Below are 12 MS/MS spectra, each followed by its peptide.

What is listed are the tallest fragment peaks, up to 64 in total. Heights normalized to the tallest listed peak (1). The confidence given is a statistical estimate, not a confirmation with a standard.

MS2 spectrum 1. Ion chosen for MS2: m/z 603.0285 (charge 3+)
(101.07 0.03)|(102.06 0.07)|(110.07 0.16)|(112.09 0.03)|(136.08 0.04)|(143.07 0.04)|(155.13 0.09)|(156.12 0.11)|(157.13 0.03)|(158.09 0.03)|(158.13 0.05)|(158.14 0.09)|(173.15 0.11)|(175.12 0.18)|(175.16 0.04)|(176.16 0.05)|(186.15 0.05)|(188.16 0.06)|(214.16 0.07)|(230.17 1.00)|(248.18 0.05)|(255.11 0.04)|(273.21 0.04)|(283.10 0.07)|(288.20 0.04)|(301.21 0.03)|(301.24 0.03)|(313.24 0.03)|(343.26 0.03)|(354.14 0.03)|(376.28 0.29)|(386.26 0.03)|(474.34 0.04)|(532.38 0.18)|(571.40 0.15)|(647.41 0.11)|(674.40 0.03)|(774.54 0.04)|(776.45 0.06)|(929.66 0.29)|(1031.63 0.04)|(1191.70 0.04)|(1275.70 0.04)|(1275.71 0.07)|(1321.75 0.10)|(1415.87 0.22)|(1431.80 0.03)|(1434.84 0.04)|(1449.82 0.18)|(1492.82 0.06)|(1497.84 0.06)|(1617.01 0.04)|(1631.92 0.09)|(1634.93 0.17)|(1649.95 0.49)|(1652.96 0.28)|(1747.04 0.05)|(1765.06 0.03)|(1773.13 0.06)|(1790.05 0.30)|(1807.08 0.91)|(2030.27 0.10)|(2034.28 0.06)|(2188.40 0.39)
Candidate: (tmt)-LK(tmt)MAEEDRK(tmt)
Confidence: 90%
Monoisotopic mass: 1806.0642 Da | Bond coverage: 5 of 8 | Organism: Homo sapiens | Residues the ladder does not order: K2-E5
Peak identities: 376.28 = y1, 532.38 = y2, 647.41 = y3, 776.45 = y4, 343.26 = b1, 1031.63 = b5, 1275.70 = b7, 1431.80 = b8, 1807.08 = precursor, 102.06 = immonium E, 112.09 = immonium R-NH3, 230.17 = tag ion

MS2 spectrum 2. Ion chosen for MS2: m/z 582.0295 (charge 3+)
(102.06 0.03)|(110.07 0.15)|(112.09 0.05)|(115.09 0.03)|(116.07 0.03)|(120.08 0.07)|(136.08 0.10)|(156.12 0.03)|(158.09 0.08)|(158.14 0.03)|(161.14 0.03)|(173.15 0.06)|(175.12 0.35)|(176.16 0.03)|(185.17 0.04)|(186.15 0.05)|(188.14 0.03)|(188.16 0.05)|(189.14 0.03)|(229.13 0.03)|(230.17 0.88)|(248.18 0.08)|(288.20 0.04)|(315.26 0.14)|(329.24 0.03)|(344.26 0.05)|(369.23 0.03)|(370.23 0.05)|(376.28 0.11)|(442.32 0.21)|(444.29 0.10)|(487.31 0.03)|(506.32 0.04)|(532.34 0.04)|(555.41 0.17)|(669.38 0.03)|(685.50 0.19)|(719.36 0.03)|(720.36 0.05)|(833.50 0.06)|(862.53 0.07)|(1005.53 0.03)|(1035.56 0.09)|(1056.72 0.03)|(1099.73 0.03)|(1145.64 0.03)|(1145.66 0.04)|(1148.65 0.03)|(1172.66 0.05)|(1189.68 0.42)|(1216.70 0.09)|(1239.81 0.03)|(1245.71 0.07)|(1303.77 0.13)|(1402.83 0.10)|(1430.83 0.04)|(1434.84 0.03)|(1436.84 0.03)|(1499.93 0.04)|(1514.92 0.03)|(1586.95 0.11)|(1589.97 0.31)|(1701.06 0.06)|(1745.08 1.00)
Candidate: (tmt)-IVLPTEK(tmt)TTGAR
Confidence: 90%
Monoisotopic mass: 1743.0660 Da | Bond coverage: 5 of 11 | Organism: Homo sapiens | Residues the ladder does not order: I1-V2, P4-E6, T8-A11
Peak identities: 175.12 = y1, 862.53 = y6, 1189.68 = y9, 442.32 = b2, 555.41 = b3, 1239.81 = b7, 158.09 = y1-NH3, 229.13 = y2-NH3, 1172.66 = y9-NH3, 315.26 = a1, 102.06 = immonium E, 112.09 = immonium R-NH3, 230.17 = tag ion

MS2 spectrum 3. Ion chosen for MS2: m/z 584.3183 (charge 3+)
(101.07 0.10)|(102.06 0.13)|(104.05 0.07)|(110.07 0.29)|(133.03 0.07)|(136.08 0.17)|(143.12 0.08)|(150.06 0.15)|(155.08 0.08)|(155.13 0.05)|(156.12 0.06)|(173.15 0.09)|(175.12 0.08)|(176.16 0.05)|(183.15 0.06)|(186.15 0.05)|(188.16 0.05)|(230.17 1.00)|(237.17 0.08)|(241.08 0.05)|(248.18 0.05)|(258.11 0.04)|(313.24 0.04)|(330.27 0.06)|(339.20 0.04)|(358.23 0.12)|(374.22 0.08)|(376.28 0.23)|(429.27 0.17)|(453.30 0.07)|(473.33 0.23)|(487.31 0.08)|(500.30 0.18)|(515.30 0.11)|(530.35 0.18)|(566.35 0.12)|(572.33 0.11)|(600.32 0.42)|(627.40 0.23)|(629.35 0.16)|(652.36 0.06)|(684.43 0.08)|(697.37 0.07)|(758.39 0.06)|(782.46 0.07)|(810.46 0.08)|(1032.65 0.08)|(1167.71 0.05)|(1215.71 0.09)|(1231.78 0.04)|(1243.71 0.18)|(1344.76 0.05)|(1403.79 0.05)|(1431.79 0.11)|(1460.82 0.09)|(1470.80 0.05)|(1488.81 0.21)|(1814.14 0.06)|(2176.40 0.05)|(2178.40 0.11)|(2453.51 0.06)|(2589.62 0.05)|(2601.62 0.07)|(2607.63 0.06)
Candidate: (tmt)-QAAEEQK(tmt)TSGIM
Confidence: 99%
Monoisotopic mass: 1749.9337 Da | Bond coverage: 10 of 11 | Organism: Homo sapiens | Residues the ladder does not order: Q6-K7
Peak identities: 150.06 = y1, 358.23 = b1, 429.27 = b2, 500.30 = b3, 629.35 = b4, 758.39 = b5, 1243.71 = b7, 1344.76 = b8, 1431.79 = b9, 1488.81 = b10, 1470.80 = b10-H2O, 1215.71 = a7, 1403.79 = a9, 1460.82 = a10, 101.07 = immonium Q, 102.06 = immonium E, 104.05 = immonium M, 230.17 = tag ion

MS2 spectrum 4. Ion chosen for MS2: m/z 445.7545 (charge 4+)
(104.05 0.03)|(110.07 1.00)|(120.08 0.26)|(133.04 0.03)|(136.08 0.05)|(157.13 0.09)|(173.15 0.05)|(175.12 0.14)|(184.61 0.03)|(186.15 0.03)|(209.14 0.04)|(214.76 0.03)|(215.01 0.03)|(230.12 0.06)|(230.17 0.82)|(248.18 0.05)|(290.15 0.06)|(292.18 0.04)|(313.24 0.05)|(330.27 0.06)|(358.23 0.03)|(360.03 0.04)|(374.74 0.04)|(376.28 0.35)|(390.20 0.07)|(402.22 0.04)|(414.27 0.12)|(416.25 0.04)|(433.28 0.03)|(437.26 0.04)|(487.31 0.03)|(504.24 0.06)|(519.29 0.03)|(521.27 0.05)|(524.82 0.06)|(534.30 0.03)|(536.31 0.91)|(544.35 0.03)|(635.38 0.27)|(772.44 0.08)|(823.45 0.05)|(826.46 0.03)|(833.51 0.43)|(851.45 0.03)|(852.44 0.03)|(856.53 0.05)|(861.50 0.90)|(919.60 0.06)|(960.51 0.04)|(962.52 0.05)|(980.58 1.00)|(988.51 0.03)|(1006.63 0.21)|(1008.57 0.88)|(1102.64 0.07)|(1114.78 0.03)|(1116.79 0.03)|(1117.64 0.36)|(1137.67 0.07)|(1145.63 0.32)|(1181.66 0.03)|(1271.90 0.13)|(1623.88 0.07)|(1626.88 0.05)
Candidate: (tmt)-C(cam)NK(tmt)FHVC(cam)K(tmt)
Confidence: 99%
Monoisotopic mass: 1778.9893 Da | Bond coverage: 7 of 7 | Organism: Homo sapiens | Residues the ladder does not order: none
Peak identities: 376.28 = y1, 536.31 = y2, 635.38 = y3, 772.44 = y4, 390.20 = b1, 504.24 = b2, 861.50 = b3, 1008.57 = b4, 1145.63 = b5, 833.51 = a3, 980.58 = a4, 1117.64 = a5, 110.07 = immonium H, 120.08 = immonium F, 133.04 = immonium C(cam), 230.17 = tag ion

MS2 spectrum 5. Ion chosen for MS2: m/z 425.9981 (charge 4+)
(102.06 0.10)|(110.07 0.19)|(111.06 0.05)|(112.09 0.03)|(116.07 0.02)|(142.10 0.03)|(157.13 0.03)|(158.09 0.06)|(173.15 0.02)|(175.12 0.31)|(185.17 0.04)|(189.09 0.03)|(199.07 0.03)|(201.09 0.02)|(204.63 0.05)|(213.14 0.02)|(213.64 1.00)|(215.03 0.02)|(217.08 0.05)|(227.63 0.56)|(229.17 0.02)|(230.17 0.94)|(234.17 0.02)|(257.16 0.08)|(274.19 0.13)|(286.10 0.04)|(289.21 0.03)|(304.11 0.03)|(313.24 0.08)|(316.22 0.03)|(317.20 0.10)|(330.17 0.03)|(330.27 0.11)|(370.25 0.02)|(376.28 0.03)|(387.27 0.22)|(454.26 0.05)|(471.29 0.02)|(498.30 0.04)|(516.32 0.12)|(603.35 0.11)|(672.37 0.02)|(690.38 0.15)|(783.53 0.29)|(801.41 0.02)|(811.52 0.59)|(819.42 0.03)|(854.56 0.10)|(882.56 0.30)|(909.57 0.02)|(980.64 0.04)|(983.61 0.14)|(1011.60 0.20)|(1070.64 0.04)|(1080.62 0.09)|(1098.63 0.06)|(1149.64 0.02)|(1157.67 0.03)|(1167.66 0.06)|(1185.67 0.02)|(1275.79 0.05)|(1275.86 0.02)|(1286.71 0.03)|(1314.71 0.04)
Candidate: (tmt)-SHK(tmt)AESSELVR
Confidence: 99%
Monoisotopic mass: 1699.9623 Da | Bond coverage: 10 of 10 | Organism: Homo sapiens | Residues the ladder does not order: none
Peak identities: 175.12 = y1, 274.19 = y2, 387.27 = y3, 516.32 = y4, 603.35 = y5, 690.38 = y6, 819.42 = y7, 317.20 = b1, 454.26 = b2, 227.63 = b2 2+, 811.52 = b3, 882.56 = b4, 1011.60 = b5, 1098.63 = b6, 1185.67 = b7, 1314.71 = b8, 158.09 = y1-NH3, 257.16 = y2-NH3, 370.25 = y3-NH3, 498.30 = y4-H2O, 672.37 = y6-H2O, 801.41 = y7-H2O, 1080.62 = b6-H2O, 1167.66 = b7-H2O, 289.21 = a1, 783.53 = a3, 854.56 = a4, 983.61 = a5, 1070.64 = a6, 1157.67 = a7, 1286.71 = a8, 189.09 = internal ES-CO, 199.07 = internal ES-H2O, 201.09 = internal AE, 217.08 = internal ES, 286.10 = internal ESS-H2O, 304.11 = internal ESS, 330.17 = internal SEL, 102.06 = immonium E, 110.07 = immonium H, 112.09 = immonium R-NH3, 230.17 = tag ion

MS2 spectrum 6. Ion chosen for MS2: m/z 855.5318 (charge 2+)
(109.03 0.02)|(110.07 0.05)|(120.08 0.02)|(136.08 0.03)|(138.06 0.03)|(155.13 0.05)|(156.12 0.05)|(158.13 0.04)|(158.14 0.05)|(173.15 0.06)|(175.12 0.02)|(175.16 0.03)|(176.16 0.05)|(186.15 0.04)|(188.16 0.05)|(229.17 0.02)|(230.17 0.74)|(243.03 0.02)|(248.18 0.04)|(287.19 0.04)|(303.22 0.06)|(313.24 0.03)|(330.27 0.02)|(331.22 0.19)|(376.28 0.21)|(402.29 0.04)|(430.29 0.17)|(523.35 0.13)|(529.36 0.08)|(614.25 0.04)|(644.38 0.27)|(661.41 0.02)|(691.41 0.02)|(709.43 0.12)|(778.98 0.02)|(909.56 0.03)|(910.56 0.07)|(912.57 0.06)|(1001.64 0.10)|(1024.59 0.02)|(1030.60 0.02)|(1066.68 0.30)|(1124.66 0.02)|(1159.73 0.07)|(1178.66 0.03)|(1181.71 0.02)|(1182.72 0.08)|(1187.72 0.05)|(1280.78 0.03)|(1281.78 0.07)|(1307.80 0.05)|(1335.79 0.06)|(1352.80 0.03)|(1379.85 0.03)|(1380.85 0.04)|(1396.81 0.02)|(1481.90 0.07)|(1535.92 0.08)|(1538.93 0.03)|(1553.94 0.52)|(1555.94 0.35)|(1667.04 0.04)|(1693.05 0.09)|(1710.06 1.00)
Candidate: (tmt)-TVVDK(tmt)WFK(tmt)
Confidence: 99%
Monoisotopic mass: 1709.0485 Da | Bond coverage: 7 of 7 | Organism: Homo sapiens | Residues the ladder does not order: none
Peak identities: 376.28 = y1, 523.35 = y2, 709.43 = y3, 1066.68 = y4, 1181.71 = y5, 1280.78 = y6, 1379.85 = y7, 331.22 = b1, 430.29 = b2, 529.36 = b3, 644.38 = b4, 1001.64 = b5, 1187.72 = b6, 691.41 = y3-H2O, 303.22 = a1, 402.29 = a2, 1159.73 = a6, 1710.06 = precursor, 120.08 = immonium F, 230.17 = tag ion, 1380.85 = y7 iso1

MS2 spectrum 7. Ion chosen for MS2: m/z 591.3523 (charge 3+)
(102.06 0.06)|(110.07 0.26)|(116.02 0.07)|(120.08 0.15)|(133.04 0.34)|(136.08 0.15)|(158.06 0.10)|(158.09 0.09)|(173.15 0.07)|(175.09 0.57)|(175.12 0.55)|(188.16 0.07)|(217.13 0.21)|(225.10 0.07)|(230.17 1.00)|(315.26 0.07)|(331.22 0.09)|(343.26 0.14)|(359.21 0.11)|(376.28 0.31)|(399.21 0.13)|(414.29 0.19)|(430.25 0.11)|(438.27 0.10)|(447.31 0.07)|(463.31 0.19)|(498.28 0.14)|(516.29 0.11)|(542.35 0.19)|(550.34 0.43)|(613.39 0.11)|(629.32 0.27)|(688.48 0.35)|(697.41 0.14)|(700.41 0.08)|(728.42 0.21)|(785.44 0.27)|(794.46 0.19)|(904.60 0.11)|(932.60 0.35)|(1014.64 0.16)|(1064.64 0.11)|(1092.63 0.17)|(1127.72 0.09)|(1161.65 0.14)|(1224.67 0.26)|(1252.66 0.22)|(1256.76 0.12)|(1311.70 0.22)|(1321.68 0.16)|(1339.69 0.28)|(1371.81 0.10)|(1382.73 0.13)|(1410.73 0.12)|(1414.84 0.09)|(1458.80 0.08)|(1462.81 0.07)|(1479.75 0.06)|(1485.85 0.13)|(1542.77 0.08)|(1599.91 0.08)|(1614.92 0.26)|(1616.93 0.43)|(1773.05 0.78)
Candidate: (tmt)-EAINK(tmt)LENNLR
Confidence: 90%
Monoisotopic mass: 1771.0358 Da | Bond coverage: 6 of 10 | Organism: Homo sapiens | Residues the ladder does not order: I3-K5, N8-L10
Peak identities: 175.12 = y1, 516.29 = y4, 359.21 = b1, 430.25 = b2, 1014.64 = b5, 1127.72 = b6, 1256.76 = b7, 158.09 = y1-NH3, 498.28 = y4-H2O, 331.22 = a1, 102.06 = immonium E, 230.17 = tag ion

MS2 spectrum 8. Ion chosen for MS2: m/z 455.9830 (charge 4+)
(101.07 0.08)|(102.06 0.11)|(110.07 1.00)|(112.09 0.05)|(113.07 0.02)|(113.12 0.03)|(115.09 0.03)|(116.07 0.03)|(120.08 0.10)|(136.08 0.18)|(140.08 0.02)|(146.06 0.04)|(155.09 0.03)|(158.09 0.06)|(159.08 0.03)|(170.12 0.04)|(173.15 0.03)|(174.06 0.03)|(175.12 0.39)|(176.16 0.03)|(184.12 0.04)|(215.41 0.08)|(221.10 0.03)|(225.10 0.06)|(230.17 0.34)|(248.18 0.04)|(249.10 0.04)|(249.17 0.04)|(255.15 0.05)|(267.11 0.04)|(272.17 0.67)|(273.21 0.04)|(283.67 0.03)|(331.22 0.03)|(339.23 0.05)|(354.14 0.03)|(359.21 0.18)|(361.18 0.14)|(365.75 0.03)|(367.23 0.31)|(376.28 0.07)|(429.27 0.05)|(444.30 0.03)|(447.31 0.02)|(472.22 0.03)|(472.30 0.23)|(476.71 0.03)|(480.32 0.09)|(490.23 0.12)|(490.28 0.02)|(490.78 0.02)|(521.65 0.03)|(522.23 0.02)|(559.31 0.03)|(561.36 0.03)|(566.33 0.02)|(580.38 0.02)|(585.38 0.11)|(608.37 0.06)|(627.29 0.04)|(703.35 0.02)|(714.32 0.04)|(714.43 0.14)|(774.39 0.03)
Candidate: (tmt)-ELLEHQQSHEGER
Confidence: 99%
Monoisotopic mass: 1819.9016 Da | Bond coverage: 10 of 12 | Organism: Homo sapiens | Residues the ladder does not order: H5-Q6, G11-E12
Peak identities: 175.12 = y1, 361.18 = y3, 490.23 = y4, 627.29 = y5, 714.32 = y6, 359.21 = b1, 472.30 = b2, 585.38 = b3, 714.43 = b4, 490.28 = b6 2+, 158.09 = y1-NH3, 472.22 = y4-H2O, 476.71 = y8-H2O 2+, 331.22 = a1, 444.30 = a2, 225.10 = internal SH, 249.10 = internal EH-H2O, 267.11 = internal EH, 354.14 = internal SHE, 101.07 = immonium Q, 102.06 = immonium E, 110.07 = immonium H, 112.09 = immonium R-NH3, 230.17 = tag ion, 490.78 = b6 2+ iso1

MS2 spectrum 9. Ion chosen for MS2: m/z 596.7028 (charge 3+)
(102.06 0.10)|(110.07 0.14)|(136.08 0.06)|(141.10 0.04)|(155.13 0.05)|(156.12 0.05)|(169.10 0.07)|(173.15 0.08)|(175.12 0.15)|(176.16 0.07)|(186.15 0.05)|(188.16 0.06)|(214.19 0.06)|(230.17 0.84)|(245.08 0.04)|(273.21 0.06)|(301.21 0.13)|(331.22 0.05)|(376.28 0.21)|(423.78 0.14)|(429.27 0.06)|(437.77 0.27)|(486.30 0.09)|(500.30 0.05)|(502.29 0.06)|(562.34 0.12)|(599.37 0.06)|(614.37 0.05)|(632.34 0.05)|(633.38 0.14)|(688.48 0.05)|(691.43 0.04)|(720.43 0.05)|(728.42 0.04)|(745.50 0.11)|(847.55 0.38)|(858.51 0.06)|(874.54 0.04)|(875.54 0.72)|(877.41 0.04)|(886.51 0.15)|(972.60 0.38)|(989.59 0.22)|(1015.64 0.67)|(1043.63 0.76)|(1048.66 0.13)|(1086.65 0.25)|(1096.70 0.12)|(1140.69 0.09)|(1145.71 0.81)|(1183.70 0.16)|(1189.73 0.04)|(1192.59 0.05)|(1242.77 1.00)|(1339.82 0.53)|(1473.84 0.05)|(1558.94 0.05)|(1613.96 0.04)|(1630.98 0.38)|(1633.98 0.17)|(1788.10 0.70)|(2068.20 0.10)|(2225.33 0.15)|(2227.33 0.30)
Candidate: (tmt)-AQAVEQQAK(tmt)K(tmt)
Confidence: 90%
Monoisotopic mass: 1787.0874 Da | Bond coverage: 6 of 9 | Organism: Homo sapiens | Residues the ladder does not order: Q6-K9
Peak identities: 376.28 = y1, 1189.73 = y6, 301.21 = b1, 429.27 = b2, 500.30 = b3, 599.37 = b4, 728.42 = b5, 273.21 = a1, 1788.10 = precursor, 102.06 = immonium E, 230.17 = tag ion

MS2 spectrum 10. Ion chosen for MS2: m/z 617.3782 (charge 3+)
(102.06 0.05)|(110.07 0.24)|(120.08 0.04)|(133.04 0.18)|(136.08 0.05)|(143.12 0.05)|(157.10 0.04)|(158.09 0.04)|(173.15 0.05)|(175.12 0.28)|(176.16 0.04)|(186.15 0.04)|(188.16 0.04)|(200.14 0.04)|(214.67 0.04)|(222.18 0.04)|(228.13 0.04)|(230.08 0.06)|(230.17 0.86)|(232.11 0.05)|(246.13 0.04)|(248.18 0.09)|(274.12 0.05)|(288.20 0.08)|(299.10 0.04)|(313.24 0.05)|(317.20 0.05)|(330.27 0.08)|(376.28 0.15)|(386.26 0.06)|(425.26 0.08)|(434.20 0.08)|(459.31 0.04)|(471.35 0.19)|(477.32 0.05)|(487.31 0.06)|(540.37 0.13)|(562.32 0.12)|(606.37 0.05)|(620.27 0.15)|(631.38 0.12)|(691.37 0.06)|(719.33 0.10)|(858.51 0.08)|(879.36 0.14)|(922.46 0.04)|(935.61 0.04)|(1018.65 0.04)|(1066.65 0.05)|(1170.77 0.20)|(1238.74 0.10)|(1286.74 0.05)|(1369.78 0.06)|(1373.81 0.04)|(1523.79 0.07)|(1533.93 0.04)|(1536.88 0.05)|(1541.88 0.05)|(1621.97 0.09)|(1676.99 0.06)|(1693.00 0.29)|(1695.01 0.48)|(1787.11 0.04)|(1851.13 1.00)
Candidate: (tmt)-SGIESALK(tmt)ETK(tmt)
Confidence: 90%
Monoisotopic mass: 1849.1129 Da | Bond coverage: 5 of 10 | Organism: Homo sapiens | Residues the ladder does not order: G2-I3, E4-K8
Peak identities: 376.28 = y1, 477.32 = y2, 606.37 = y3, 1533.93 = y10, 317.20 = b1, 487.31 = b3, 1373.81 = b9, 459.31 = a3, 102.06 = immonium E, 230.17 = tag ion

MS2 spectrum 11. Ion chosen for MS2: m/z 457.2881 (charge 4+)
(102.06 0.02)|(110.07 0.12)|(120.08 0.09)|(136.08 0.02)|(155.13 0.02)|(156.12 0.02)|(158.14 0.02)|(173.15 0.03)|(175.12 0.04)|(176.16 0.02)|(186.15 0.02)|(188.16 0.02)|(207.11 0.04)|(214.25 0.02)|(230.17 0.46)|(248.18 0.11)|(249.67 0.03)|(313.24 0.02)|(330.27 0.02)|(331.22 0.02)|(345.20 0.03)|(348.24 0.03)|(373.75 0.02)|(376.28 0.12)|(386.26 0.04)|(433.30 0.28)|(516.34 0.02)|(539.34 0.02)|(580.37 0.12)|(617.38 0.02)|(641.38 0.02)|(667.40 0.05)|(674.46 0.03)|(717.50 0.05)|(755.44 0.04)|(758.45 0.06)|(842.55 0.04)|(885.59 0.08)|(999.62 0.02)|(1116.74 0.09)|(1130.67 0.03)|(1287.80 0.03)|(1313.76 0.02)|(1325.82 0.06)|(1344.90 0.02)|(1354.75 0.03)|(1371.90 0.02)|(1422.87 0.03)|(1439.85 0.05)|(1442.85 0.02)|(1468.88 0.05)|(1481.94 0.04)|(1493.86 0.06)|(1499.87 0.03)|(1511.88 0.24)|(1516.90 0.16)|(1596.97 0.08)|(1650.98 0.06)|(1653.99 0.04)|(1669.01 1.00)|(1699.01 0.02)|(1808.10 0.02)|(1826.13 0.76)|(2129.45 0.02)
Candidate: (tmt)-DK(tmt)K(tmt)GGNYK(tmt)
Confidence: 90%
Monoisotopic mass: 1825.1233 Da | Bond coverage: 4 of 7 | Organism: Homo sapiens | Residues the ladder does not order: K2-G4, G5-N6
Peak identities: 376.28 = y1, 539.34 = y2, 1481.94 = y7, 345.20 = b1, 1116.74 = b4, 1287.80 = b6, 674.46 = a2, 1826.13 = precursor, 136.08 = immonium Y, 230.17 = tag ion

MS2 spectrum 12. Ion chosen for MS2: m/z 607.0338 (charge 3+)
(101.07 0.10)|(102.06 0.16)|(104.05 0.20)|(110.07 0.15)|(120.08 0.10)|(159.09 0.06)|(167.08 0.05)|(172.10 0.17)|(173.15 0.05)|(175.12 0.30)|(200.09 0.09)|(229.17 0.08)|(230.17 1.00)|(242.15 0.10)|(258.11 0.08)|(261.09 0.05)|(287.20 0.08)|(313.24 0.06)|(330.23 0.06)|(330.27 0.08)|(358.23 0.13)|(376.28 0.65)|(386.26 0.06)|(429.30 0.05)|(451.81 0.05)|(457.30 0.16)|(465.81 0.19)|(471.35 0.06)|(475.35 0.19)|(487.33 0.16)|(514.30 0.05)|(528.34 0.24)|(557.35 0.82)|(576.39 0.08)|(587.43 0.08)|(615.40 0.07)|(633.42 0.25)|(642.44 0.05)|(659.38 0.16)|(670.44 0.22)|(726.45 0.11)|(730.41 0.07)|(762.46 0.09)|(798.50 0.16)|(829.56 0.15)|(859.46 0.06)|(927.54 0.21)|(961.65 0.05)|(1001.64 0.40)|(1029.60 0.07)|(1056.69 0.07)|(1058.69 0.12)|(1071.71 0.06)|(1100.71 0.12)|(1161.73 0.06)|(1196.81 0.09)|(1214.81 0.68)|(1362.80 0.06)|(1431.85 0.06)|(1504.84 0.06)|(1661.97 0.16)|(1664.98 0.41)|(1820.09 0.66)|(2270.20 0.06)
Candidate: (tmt)-GAVAMAETLK(tmt)TLR
Confidence: 90%
Monoisotopic mass: 1818.0803 Da | Bond coverage: 7 of 12 | Organism: Homo sapiens | Residues the ladder does not order: G1-A2, T8-L12
Peak identities: 175.12 = y1, 1362.80 = y10, 358.23 = b2, 457.30 = b3, 528.34 = b4, 659.38 = b5, 730.41 = b6, 859.46 = b7, 330.23 = a2, 429.30 = a3, 102.06 = immonium E, 104.05 = immonium M, 230.17 = tag ion

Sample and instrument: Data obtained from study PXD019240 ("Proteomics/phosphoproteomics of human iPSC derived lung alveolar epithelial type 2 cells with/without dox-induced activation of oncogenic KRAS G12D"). Organism of origin: Homo sapiens. Cleaved with trypsin. Source instrument: Q Exactive HF-X. Fragments with a clear isotope pattern were recalculated as singly charged ions.